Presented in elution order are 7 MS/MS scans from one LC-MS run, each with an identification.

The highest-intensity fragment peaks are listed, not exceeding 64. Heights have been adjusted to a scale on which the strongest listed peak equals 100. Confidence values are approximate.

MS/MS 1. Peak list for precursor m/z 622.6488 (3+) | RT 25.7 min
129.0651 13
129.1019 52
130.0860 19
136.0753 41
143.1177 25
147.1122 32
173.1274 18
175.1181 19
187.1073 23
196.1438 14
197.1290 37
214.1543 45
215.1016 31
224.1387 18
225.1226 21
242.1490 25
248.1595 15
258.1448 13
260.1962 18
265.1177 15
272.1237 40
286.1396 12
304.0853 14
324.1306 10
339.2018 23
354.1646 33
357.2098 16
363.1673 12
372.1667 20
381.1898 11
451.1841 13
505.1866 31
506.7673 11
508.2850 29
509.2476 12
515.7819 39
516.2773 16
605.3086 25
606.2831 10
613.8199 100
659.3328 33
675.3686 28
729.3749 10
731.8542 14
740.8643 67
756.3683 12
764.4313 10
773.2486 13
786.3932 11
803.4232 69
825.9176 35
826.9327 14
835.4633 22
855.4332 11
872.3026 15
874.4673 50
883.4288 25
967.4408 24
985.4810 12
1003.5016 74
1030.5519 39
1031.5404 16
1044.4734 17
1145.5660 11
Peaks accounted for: 147.1122 y1+ | 248.1595 y2+ | 1030.5519 y9+ | 515.7819 y9++ | 1145.5660 y10+ | 659.3328 y12++ | 740.8643 y13++ | 825.9176 y15++ | 883.4288 y16++ | 215.1016 b2+ | 272.1237 b3+ | 129.1019 y1-H2O+ | 130.0860 y1-NH3+ | 506.7673 y9-H2O++ | 731.8542 y13-H2O++ | 187.1073 a2+ | 286.1396 int. DGI | 136.0753 imm Y
First choice: VDGIYTADPEKDKNATK via the M+1 peak [0.99]
Theoretical neutral mass: 1863.9214 Da
Residues the ladder does not order: T6-A7, P9-A15

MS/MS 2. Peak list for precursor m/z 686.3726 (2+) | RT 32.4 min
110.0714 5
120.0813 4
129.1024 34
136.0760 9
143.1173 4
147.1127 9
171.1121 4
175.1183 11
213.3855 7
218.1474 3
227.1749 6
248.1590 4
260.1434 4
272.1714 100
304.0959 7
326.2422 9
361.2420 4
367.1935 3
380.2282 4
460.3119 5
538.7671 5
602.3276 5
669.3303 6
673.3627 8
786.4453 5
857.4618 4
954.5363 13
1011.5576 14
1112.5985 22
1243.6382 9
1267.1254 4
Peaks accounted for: 175.1183 y1+ | 602.3276 y5+ | 673.3627 y6+ | 786.4453 y7+ | 954.5363 y9+ | 1011.5576 y10+ | 1112.5985 y11+ | 1243.6382 y12+ | 260.1434 b2+
First choice: KMTGPALANVE(me)AR [0.85]
Theoretical neutral mass: 1370.7340 Da
Residues the ladder does not order: P5-A6, N9-A12

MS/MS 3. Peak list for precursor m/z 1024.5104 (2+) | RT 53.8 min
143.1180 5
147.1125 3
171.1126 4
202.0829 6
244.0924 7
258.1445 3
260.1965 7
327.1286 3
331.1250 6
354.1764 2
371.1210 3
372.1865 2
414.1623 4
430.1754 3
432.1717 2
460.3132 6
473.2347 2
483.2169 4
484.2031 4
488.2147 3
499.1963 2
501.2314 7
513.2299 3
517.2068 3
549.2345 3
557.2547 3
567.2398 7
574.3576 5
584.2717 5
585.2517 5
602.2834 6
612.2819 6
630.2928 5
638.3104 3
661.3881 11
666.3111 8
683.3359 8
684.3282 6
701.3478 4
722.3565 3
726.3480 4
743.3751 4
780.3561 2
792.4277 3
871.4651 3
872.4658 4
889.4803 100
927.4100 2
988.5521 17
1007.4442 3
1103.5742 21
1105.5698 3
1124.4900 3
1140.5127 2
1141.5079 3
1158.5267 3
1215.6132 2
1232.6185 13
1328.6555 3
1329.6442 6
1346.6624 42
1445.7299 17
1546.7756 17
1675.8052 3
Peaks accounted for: 147.1125 y1+ | 260.1965 y2+ | 460.3132 y4+ | 574.3576 y5+ | 661.3881 y6+ | 792.4277 y7+ | 889.4803 y8+ | 988.5521 y9+ | 1103.5742 y10+ | 1232.6185 y11+ | 1346.6624 y12+ | 1445.7299 y13+ | 1546.7756 y14+ | 1675.8052 y15+ | 171.1126 b2+ | 258.1445 b3+ | 372.1865 b4+ | 501.2314 b5+ | 602.2834 b6+ | 701.3478 b7+ | 1158.5267 b11+ | 871.4651 y8-H2O+ | 1328.6555 y12-H2O+ | 1329.6442 y12-NH3+ | 354.1764 b4-H2O+ | 483.2169 b5-H2O+ | 484.2031 b5-NH3+ | 584.2717 b6-H2O+ | 585.2517 b6-NH3+ | 683.3359 b7-H2O+ | 927.4100 b9-NH3+ | 1140.5127 b11-H2O+ | 1141.5079 b11-NH3+ | 143.1180 a2+ | 473.2347 a5+ | 202.0829 int. SN | 244.0924 int. NE | 331.1250 int. SNE | 430.1754 int. PMSN | 432.1717 int. SNET | 517.2068 int. PMSNS | 630.2928 int. PMSNSI | 872.4658 y8-H2O+ 13C
First choice: GLSNETVNEDVPMSNSILK via the M+1 peak [0.99]
Theoretical neutral mass: 2045.9939 Da
Residues the ladder does not order: G1-L2, S16-I17

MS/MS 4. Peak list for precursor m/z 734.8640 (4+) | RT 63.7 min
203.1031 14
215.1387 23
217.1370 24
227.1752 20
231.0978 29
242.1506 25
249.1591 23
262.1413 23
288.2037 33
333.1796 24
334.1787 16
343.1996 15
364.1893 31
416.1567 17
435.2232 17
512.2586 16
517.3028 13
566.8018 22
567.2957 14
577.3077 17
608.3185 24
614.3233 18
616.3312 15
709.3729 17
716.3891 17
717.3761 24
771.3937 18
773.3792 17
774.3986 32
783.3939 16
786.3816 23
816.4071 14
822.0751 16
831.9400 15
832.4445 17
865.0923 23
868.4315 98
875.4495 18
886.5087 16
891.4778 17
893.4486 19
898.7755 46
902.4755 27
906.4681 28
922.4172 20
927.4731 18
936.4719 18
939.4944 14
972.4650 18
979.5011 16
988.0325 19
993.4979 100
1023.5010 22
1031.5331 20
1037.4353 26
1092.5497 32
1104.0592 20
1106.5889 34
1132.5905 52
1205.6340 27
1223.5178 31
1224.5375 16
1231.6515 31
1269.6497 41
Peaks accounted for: 262.1413 y2+ | 333.1796 y3+ | 517.3028 y5+ | 774.3986 y7+ | 1031.5331 y9+ | 1132.5905 y10+ | 566.8018 y10++ | 1231.6515 y11+ | 616.3312 y11++ | 709.3729 y12++ | 875.4495 y15++ | 939.4944 y16++ | 1104.0592 y19++ | 822.0751 y21+++ | 865.0923 y22+++ | 898.7755 y23+++ | 936.4719 y24+++ | 242.1506 b3+ | 343.1996 b4+ | 868.4315 b23+++
First choice: GALTEEQAEEKFNAWVTEKEQAIADK via the M+1 peak [0.98]
Theoretical neutral mass: 2934.4247 Da
Residues the ladder does not order: G1-A2, E6-Q7, A8-E10, F12-A14, E18-K19, E20-Q21, A22-I23, D25-K26

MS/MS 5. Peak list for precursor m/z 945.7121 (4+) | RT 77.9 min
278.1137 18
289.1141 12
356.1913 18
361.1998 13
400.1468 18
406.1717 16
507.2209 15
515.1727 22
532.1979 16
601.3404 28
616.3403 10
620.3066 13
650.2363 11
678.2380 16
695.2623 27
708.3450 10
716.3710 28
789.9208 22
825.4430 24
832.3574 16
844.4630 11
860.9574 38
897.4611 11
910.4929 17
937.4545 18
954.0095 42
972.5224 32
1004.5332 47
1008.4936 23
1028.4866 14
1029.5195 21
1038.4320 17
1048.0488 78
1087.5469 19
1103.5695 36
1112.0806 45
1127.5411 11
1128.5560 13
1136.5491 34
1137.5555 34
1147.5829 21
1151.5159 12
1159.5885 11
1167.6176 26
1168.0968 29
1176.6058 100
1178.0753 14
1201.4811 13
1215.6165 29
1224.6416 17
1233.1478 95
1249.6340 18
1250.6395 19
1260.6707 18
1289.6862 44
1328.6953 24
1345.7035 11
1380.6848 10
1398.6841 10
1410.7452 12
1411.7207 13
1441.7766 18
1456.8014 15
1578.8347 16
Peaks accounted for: 601.3404 y5+ | 716.3710 y6+ | 844.4630 y7+ | 972.5224 y8+ | 1087.5469 y9+ | 1215.6165 y10+ | 1328.6953 y11+ | 1441.7766 y12+ | 1578.8347 y13+ | 789.9208 y13++ | 825.4430 y14++ | 860.9574 y15++ | 910.4929 y16++ | 954.0095 y17++ | 1004.5332 y18++ | 1048.0488 y19++ | 1112.0806 y20++ | 1176.6058 y21++ | 1233.1478 y22++ | 1289.6862 y23++ | 1410.7452 y25++ | 532.1979 b5+ | 695.2623 b6+ | 1201.4811 b10+ | 1103.5695 y20-NH3++ | 1168.0968 y21-NH3++ | 1224.6416 y22-NH3++ | 400.1468 b4-H2O+ | 515.1727 b5-NH3+ | 678.2380 b6-NH3+ | 278.1137 int. NY | 356.1913 int. NQL | 406.1717 int. QNY | 507.2209 int. QNYT
First choice: SDSQNYTYNQLLEQSTSVAAHLLQDQKDLNQAR via the M+1 peak [0.98]
Theoretical neutral mass: 3777.8194 Da
Residues the ladder does not order: S1-N5, T7-Y8, N9-Q10, L29-R33

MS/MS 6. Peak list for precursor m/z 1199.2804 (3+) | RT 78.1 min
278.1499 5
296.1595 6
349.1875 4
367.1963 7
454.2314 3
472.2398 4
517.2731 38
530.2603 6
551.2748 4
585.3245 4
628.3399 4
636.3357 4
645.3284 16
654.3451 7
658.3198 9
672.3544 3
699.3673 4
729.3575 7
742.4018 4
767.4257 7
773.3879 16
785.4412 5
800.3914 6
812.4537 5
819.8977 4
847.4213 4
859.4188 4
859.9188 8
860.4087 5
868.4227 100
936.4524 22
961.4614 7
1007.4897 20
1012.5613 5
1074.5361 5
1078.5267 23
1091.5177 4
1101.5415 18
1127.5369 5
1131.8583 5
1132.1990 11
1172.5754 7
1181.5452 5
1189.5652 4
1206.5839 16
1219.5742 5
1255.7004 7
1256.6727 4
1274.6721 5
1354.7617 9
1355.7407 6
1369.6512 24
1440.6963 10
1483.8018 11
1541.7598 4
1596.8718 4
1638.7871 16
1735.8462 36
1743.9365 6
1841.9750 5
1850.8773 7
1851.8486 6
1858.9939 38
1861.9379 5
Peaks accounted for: 517.2731 y5+ | 645.3284 y6+ | 773.3879 y7+ | 936.4524 y8+ | 1007.4897 y9+ | 1078.5267 y10+ | 1206.5839 y11+ | 1369.6512 y12+ | 1440.6963 y13+ | 1638.7871 y15+ | 819.8977 y15++ | 1735.8462 y16+ | 868.4227 y16++ | 1850.8773 y17+ | 472.2398 b5+ | 585.3245 b6+ | 672.3544 b7+ | 785.4412 b8+ | 1012.5613 b10+ | 1255.7004 b12+ | 628.3399 b12++ | 1354.7617 b13+ | 1483.8018 b14+ | 742.4018 b14++ | 1596.8718 b15+ | 1743.9365 b16+ | 1858.9939 b17+ | 1189.5652 y11-NH3+ | 859.4188 y16-H2O++ | 859.9188 y16-NH3++ | 454.2314 b5-H2O+ | 654.3451 b7-H2O+ | 767.4257 b8-H2O+ | 1841.9750 b17-NH3+ | 278.1499 int. PPT-H2O | 296.1595 int. PPT | 367.1963 int. PPTA | 530.2603 int. PPTAY | 658.3198 int. PPTAYQ
First choice: ALATDLSILNKDVELFN(deam)PPTAYQAAYQQPTGSR via the M+2 peak [0.85]; alternatively ALATDLSILNKDVELFNPPTAYQAAYQQPTGSR via the M+3 peak [0.05]
Deamidation and a 13C precursor both add about 1 Da.
Theoretical neutral mass: 3592.8049 Da
Residues the ladder does not order: A1-D5, L9-N10, K11-D12, P19-T20, P29-R33

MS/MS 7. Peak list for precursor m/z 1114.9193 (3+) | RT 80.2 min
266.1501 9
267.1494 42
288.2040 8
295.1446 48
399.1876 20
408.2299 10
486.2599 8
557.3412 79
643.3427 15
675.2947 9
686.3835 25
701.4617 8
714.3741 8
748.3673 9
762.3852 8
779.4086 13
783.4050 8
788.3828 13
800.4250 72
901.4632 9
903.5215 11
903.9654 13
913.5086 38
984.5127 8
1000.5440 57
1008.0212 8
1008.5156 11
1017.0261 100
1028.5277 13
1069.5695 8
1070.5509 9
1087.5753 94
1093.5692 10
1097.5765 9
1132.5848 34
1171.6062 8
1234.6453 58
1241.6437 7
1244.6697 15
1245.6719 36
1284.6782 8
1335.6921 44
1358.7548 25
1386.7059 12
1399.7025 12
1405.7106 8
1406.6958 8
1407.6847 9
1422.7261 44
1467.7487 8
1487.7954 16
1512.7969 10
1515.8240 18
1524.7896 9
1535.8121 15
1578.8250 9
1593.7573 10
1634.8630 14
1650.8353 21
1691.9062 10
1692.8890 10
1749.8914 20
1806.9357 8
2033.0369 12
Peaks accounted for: 288.2040 y2+ | 557.3412 y5+ | 686.3835 y6+ | 800.4250 y7+ | 913.5086 y8+ | 1000.5440 y9+ | 1087.5753 y10+ | 1234.6453 y11+ | 1335.6921 y12+ | 1422.7261 y13+ | 1535.8121 y14+ | 1650.8353 y15+ | 1467.7487 y27++ | 295.1446 b2+ | 408.2299 b3+ | 779.4086 b7+ | 1093.5692 b10+ | 1578.8250 b14+ | 1691.9062 b15+ | 1806.9357 b16+ | 903.9654 b16++ | 1171.6062 b21++ | 783.4050 y7-NH3+ | 1069.5695 y10-H2O+ | 1070.5509 y10-NH3+ | 1405.7106 y13-NH3+ | 762.3852 b7-NH3+ | 267.1494 a2+ | 399.1876 int. EPTA | 486.2599 int. LDKE
First choice: FFLSANVSNLLDKEIDLSTFSSLNEPTALR via the M+1 peak [0.99]
Theoretical neutral mass: 3340.7191 Da
Residues the ladder does not order: S4-V7, S8-L10, L11-E14, P26-A28, L29-R30

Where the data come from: Taxonomy: Maribacter sp. MAR_2009_72. The study asks how particle-associated Maribacter strains degrade laminarin without a canonical polysaccharide utilization locus. Maribacter sp. MAR_2009_72 was grown on limiting casamino acids alone or with added laminarin, glucose or galactose, in triplicate cultures, and whole-cell proteomes were compared. The sample: strain: MAR_2009_72 (DSM 29384); material: cells; medium: HaHa_100V with 0.3 g/L casamino acids; treatment: galactose; dose: 2 g/L; time: harvest at OD600 0.25. Digest: trypsin. Instrument used: Q Exactive HF. Fragmentation used: HCD.